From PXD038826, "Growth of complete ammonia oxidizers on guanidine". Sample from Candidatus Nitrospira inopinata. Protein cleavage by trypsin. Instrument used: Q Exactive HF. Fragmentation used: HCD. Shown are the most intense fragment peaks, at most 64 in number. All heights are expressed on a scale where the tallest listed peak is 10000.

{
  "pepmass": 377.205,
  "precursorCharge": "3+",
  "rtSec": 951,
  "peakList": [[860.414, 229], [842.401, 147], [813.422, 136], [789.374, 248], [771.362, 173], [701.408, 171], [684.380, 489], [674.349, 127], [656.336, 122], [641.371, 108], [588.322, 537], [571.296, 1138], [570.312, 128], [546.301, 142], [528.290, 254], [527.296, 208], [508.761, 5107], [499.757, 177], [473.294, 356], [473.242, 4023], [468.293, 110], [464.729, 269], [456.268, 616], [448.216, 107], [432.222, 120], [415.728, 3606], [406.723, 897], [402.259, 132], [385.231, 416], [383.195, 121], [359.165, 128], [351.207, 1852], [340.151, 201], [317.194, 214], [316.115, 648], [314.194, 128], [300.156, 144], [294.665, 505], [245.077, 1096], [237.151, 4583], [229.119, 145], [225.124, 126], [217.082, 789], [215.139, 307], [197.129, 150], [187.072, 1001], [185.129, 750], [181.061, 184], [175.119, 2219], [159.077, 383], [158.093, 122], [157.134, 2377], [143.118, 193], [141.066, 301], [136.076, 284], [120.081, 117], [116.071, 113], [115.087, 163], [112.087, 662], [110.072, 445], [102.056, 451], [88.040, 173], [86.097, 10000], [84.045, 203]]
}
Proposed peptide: LADELDAARR, 0.99
Share of listed intensity explained: 90% | Precursor neutral mass: 1128.593 Da | Order not fixed by the main ion series: A8-R9
Annotated peaks:
imm(E-18) 84.045
imm(L/I) 86.097
imm(D) 88.040
imm(E) 102.056
imm(R-17) 112.087
a2 157.134
y1-17 158.093
internal AD-28 159.077
y1 175.119
b2 185.129
internal AD 187.072
internal DE-28 217.082
internal LD 229.119
y4^2 237.151
internal DE 245.077
y5^2 294.665
b3 300.156
y2-17 314.194
internal ADE 316.115
y6^2 351.207
y3-17 385.231
y3 402.259
y7-18^2 406.723
y7^2 415.728
y4-17 456.268
y8-17^2 464.729
y8^2 473.242
y4 473.294
y9-18^2 499.757
y9^2 508.761
y5-18 570.312
y5-17 571.296
y5 588.322
y6-17 684.380
y6 701.408
y7-17 813.422